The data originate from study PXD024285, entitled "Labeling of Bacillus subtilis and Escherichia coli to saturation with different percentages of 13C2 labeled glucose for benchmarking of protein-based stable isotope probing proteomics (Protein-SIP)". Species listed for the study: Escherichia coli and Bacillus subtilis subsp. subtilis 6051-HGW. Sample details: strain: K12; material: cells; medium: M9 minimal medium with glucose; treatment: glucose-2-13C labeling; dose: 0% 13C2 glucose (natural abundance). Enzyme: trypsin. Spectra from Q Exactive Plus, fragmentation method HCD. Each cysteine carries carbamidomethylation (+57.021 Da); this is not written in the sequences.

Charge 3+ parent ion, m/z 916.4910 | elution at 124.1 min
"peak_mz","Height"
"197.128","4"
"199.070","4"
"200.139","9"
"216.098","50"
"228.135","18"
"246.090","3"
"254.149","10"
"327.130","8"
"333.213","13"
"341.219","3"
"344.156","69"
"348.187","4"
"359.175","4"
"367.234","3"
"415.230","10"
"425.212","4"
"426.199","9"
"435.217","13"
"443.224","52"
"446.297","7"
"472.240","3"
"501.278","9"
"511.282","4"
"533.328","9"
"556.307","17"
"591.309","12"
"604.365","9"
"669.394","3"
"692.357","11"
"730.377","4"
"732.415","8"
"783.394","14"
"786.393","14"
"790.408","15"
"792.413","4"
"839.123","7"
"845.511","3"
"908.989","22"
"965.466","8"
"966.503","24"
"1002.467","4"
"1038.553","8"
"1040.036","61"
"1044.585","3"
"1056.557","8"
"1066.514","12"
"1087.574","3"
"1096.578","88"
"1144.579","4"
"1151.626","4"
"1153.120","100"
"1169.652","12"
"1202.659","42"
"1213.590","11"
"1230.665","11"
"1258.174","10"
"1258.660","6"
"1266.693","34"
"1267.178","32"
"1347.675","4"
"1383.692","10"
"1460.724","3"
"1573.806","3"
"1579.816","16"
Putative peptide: SQQVIIFDTTLRDGEQALQASLSVK, almost certain, 99%
PTMs: none
Elemental formula: C119H199N33O41
Theoretical neutral mass: 2746.4501 Da
Precursor mass error: +0.4 ppm
Matched intensity: 70%
Protein match: 2-isopropylmalate synthase (leuA, Q8X9Z8)
Marked peaks:
199.070: b2-NH3+
200.139: internal QV-CO
216.098: b2+
228.135: internal QV
327.130: b3-NH3+
333.213: y3+
341.219: internal QVI
344.156: b3+
415.230: a4+
425.212: b4-H2O+
426.199: b4-NH3+
443.224: b4+
446.297: y4+
533.328: y5+
556.307: b5+
604.365: y6+
669.394: b6+
845.511: y8+
908.989: y17++
966.503: y18++
1040.036: y19++
1087.574: y20-H2O++
1096.578: y20++
1153.120: y21++
1202.659: y22++
1230.665: y12+
1258.174: y23-NH3++
1266.693: y23++